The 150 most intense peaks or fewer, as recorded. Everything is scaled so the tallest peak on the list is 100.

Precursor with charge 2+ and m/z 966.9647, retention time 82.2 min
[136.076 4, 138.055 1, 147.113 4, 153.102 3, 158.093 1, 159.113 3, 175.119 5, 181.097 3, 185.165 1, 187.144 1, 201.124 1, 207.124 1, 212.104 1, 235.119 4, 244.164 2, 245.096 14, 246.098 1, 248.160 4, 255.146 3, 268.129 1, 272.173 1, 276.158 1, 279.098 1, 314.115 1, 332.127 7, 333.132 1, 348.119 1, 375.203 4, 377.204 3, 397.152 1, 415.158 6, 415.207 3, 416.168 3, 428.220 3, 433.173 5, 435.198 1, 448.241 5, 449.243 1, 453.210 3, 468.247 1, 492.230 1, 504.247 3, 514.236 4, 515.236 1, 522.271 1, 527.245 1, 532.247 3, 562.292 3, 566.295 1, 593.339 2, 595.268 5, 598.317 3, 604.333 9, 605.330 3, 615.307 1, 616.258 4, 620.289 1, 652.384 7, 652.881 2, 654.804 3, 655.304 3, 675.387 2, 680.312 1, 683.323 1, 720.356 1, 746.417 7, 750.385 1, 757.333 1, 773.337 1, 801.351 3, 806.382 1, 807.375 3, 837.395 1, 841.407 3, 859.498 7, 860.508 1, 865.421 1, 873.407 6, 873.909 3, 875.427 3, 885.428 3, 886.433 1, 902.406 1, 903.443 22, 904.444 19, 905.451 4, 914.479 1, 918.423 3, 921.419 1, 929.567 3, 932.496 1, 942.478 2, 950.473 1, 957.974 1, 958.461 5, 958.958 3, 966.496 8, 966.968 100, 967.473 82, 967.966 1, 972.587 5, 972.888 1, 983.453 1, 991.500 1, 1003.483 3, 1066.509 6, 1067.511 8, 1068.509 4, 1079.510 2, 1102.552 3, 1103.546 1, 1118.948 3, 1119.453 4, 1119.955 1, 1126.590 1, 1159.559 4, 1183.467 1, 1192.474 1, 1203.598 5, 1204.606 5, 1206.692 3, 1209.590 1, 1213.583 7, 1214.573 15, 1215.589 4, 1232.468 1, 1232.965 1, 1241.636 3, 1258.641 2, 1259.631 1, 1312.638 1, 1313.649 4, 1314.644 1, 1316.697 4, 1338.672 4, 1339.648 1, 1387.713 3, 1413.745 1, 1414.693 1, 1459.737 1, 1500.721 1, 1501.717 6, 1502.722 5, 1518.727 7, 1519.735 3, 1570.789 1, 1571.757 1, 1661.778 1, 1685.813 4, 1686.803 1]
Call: SGNRPNVEEILEYC(+57.02)PR (fairly confident)
PTMs: carbamidomethylation on C14 | Molecular formula: C81H129N25O28S | Mass error: -0.6 ppm | Explained intensity: 39% | Bond coverage: 8 of 15 | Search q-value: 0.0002 | From protein: Receptor-interacting serine/threonine-protein kinase 1 (Ripk1, Q60855) | Precursor neutral mass: 1931.915 Da
Peaks accounted for: 175.119: y1; 272.173: y2; 595.268: y4; 837.395: y6; 950.473: y7; 1079.510: y8; 1518.727: y12; 415.207: b4; 983.453: b9; 492.230: b9++; 1338.672: b12; 1501.717: b13; 1661.778: b14; 158.093: y1-NH3; 255.146: y2-NH3; 1500.721: y12-H2O; 957.974: precursor-H2O++; 958.461: precursor-NH3++; 966.968: precursor++; 136.076: immonium Y; 958.958: precursor-NH3++ M+1; 967.473: precursor++ M+1; 1502.722: b13 M+1; 1519.735: y12 M+1
Another precursor seems to contribute: SVPM(+15.99)STVFYPSDGVATEK [z=2] - 147.113: y1; 276.158: y2; 377.204: y3; 448.241: y4; 604.333: y6; 903.443: y9; 1066.509: y10; 1312.638: y12

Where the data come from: Species sampled: Mus musculus. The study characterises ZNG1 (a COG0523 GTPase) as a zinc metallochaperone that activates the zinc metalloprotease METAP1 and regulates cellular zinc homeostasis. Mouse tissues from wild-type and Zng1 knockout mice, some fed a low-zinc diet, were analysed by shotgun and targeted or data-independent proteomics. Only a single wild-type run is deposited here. The sample: genotype: wild type. Digestion protease: trypsin. Fragmentation technique: HCD.